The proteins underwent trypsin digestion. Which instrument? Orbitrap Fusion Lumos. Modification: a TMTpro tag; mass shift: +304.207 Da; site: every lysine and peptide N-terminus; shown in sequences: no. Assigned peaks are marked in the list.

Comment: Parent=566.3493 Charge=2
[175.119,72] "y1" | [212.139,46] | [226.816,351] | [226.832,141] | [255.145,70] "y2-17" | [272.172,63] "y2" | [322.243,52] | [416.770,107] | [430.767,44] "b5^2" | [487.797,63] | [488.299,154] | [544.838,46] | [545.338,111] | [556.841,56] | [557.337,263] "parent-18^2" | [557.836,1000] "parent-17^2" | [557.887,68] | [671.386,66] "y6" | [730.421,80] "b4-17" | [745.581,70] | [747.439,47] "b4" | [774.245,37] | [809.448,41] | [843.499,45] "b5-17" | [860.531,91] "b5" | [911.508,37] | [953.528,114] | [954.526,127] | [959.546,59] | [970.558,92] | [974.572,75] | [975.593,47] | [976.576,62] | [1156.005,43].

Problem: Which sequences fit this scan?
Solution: RSQAIPR (highly likely, 90%)

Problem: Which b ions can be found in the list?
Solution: b4 and b5.

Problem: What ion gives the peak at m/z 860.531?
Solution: m/z 860.531, ion b5, the first 5 residues (RSQAI), charge 1+.